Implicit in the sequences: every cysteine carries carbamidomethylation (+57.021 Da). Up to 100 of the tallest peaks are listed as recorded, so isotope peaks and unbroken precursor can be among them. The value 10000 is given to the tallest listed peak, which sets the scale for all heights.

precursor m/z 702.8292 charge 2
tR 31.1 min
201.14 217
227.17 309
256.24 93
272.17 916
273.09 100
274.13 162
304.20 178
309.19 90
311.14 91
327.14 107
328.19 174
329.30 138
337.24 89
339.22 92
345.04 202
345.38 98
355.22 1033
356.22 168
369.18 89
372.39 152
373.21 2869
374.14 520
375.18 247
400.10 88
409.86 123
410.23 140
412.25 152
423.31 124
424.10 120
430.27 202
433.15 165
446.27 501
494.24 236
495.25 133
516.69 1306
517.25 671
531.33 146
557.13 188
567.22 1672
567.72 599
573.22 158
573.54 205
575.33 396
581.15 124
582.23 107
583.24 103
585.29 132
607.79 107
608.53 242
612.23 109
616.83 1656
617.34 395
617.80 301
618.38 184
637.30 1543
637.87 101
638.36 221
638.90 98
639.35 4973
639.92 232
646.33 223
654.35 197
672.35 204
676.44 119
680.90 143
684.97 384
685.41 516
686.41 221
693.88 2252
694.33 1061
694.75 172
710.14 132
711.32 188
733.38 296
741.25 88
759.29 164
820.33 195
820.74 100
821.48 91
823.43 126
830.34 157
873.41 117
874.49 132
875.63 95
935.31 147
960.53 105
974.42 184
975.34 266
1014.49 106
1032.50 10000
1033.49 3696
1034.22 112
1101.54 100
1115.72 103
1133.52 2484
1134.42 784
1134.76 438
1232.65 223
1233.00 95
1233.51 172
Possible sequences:
1. TAVTPDSSAEAAER | 99%
Mods: none
Calculated mass: 1403.6529 Da
Bond coverage: 8 of 13
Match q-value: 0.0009
Species: Prymnesium parvum
Measured neutral mass: 1403.644 Da
Peptide ends: one end was not made by the enzyme
Residues the ladder does not order: T1-A2, P5-S7, A12-R14
Assignments: 1032.50 [y(10)]; 1033.49 [y(10) isotope]; 373.21 [b(4)]; 1133.52 [y(11)]; 693.88 [prec-H2O(2+)]; 567.22 [b(6)-H2O or y(11)(2+)]; 616.83 [y(12)(2+)]; 516.69 [y(10)(2+)]; 355.22 [b(4)-H2O]; 272.17 [b(3)]; 1134.42 [y(11) isotope]; 374.14 [b(4) isotope]; 446.27 [y(4)]; 575.33 [y(5)]; 733.38 [y(7)]; 375.18 [y(3)]; 1232.65 [y(12)]; 646.33 [y(6)]; 672.35 [b(7)]; 356.22 [b(4)-H2O isotope]

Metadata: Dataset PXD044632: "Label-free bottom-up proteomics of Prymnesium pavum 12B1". The sample was taken from Prymnesium parvum. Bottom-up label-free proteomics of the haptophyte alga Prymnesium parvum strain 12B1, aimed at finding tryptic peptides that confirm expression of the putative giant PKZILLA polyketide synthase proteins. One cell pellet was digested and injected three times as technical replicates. Recorded for this sample: strain: 12B1; material: lyophilized cell pellet; extract: tryptic peptides (urea/SDS lysate). The digestion used trypsin. Instrument: Orbitrap Fusion (fragmentation by CID). MS2 resolution: low (0.5 m/z tolerance).